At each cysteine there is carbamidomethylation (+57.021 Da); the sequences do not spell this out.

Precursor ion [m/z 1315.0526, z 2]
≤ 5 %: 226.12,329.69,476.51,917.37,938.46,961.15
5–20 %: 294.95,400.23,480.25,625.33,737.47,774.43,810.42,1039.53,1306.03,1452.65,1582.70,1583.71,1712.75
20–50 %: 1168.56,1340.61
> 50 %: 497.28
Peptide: EDGNEEDKENQGDETQGQQPPQR at M+1
Confidence: high
Runners-up: none in contention
Modifications: none; Chemical formula: C102H158N34O48; Bonds covered: 8 of 22; Neutral mass: 2628.091 Da (M+1 peak); Order not fixed by the main ion series: E1-E9, N10-Q11, G12-D13, T15-Q16, G17-Q18, P21-R23
Peak identities: 400.23 y3 +PQR; 497.28 y4 +P; 625.33 y5 +Q; 810.42 y7 +GQ; 1039.53 y9 +TQ; 1168.56 y10 +E; 1340.61 y12 +GD; 1582.70 y14 +NQ; 480.25 y4-NH3; 1306.03 precursor-NH3^2; 226.12 int. QP; 1583.71 y14+i

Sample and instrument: The origin of the sample is Homo sapiens. Recorded for this sample: strain: HEK293; material: NOX4 co-immunoprecipitate from cell lysate; treatment: bait: anti-NOX4 antibody; mixed: NOX4 overexpressing versus control HEK293 cells; fraction: gel slice 06. The proteins had been digested by trypsin. Peptide fragmentation: HCD.